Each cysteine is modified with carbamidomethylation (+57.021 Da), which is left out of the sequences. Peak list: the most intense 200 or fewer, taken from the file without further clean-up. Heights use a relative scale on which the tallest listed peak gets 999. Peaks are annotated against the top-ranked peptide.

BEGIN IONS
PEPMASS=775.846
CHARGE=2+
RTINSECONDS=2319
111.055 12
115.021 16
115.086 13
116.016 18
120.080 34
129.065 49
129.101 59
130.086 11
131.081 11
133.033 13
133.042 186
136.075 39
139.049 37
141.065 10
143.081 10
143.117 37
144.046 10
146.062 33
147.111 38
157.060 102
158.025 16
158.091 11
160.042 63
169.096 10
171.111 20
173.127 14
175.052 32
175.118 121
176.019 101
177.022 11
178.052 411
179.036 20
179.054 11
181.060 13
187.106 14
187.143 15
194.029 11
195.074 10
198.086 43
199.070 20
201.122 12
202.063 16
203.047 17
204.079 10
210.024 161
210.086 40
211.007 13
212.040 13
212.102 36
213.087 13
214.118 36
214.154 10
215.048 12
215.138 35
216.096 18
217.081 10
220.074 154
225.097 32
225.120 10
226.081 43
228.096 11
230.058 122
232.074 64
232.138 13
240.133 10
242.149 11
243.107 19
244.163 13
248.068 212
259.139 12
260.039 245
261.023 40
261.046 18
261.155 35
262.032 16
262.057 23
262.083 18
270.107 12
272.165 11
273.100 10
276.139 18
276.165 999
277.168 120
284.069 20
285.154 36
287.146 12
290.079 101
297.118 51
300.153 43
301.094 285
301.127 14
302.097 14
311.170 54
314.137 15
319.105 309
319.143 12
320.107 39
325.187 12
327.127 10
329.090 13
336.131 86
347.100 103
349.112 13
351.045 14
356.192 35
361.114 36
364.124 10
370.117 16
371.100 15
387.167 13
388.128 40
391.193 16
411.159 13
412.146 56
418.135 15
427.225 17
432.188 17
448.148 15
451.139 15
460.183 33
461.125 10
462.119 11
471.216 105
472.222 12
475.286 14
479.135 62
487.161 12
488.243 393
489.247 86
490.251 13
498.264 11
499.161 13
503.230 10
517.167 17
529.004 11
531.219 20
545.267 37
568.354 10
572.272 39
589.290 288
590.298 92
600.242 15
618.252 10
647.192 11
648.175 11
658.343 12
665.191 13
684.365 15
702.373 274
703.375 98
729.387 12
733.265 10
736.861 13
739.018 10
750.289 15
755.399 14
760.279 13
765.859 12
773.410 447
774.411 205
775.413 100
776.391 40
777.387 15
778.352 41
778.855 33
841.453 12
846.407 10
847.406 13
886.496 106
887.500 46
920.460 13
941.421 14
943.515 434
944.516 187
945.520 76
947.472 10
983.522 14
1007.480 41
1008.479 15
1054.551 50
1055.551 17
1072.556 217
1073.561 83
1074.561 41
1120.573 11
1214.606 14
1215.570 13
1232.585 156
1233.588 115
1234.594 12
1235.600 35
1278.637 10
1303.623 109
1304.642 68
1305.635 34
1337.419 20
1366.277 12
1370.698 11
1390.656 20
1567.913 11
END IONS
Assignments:
175.118,y1 +R
276.165,y2 +T
391.193,y3 +D
488.243,y4 +P
589.290,y5 +T
702.373,y6 +L
773.410,y7 +A
886.496,y8 +L
943.515,y9 +G
1072.556,y10 +E
1232.585,y11 +C
1303.623,y12 +A
1390.656,y13 +S
248.068,b2 +CS
319.105,b3 +A
479.135,b4 +C
665.191,b6 +EG
158.091,y1-NH3
259.139,y2-NH3
471.216,y4-NH3
684.365,y6-H2O
755.399,y7-H2O
1054.551,y10-H2O
1215.570,y11-NH3
230.058,b2-H2O
301.094,b3-H2O
461.125,b4-H2O
647.192,b6-H2O
133.042,a1
220.074,a2
451.139,a4
143.117,internal GL-CO
171.111,internal GL
187.143,internal LT-CO
199.070,internal DT-H2O
204.079,internal AC-CO
213.087,internal PD
215.138,internal LT
217.081,internal DT
232.074,internal AC
242.149,internal GLA
262.083,internal CE-CO
290.079,internal CE
300.153,internal EGL
329.090,internal CEG-H2O
347.100,internal CEG
361.114,internal ACE
418.135,internal ACEG
448.148,internal SACE
460.183,internal CEGL
277.168,y2 13C
302.097,b3-H2O 13C
320.107,b3 13C
472.222,y4-NH3 13C
489.247,y4 13C
490.251,y4 13C2
590.298,y5 13C
703.375,y6 13C
774.411,y7 13C
775.413,y7 13C2
887.500,y8 13C
944.516,y9 13C
945.520,y9 13C2
1055.551,y10-H2O 13C
1073.561,y10 13C
1074.561,y10 13C2
1233.588,y11 13C
1234.594,y11 13C2
Peptide matches: {"CSACEGLALTPDTR": "99%"}
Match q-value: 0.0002; Residues whose order the peaks leave open: none

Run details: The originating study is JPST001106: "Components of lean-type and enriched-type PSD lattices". The digestion used trypsin. Mass spectrometer: Q Exactive. Fragmentation method: HCD.